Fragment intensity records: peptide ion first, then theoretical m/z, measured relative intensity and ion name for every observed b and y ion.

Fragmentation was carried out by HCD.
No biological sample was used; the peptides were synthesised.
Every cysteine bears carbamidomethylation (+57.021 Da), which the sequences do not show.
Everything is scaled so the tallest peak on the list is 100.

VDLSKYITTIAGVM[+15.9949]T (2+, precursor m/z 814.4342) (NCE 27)
(215.103, 4) b2
(267.101, 100) y2
(328.187, 3) b3
(366.169, 10) y3
(415.219, 5) b4
(423.191, 14) y4
(494.228, 28) y5
(511.282, 3) b9^2
(543.314, 10) b5
(567.824, 4) b10^2
(603.342, 6) b11^2
(607.312, 10) y6
(631.853, 13) b12^2
(681.387, 4) b13^2
(706.377, 13) b6
(707.387, 3) y13^2
(708.360, 5) y7
(754.905, 3) b14^2
(809.407, 6) y8
(819.461, 26) b7
(920.509, 10) b8
(922.491, 1) y9
(1021.556, 14) b9
(1085.555, 1) y10
(1134.641, 16) b10
(1205.678, 13) b11
(1213.650, 2) y11
(1262.699, 15) b12
(1300.682, 2) y12
(1361.767, 18) b13

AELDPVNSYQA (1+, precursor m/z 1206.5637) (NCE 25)
(201.087, 5) b2
(218.114, 7) y2
(314.171, 1) b3
(381.177, 4) y3
(429.198, 11) b4
(468.209, 1) y4
(526.251, 7) b5
(582.252, 22) y5
(625.319, 32) b6
(681.320, 1) y6
(739.362, 33) b7
(778.373, 100) y7
(826.394, 51) b8
(893.400, 15) y8
(989.457, 59) b9
(1006.484, 14) y9
(1117.516, 43) b10

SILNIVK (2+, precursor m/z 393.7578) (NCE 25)
(147.113, 5) y1
(201.123, 100) b2
(246.181, 6) y2
(350.242, 2) y6^2
(359.265, 3) y3
(428.250, 1) b4
(473.308, 9) y4
(586.392, 90) y5
(699.476, 2) y6

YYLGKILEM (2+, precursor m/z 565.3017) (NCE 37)
(150.058, 76) y1
(279.101, 15) y2
(327.134, 100) b2
(392.185, 10) y3
(440.218, 9) b3
(497.239, 5) b4
(505.269, 5) y4
(625.334, 11) b5
(633.364, 19) y5
(690.385, 58) y6
(738.419, 21) b6
(803.470, 51) y7
(851.503, 8) b7
(966.533, 8) y8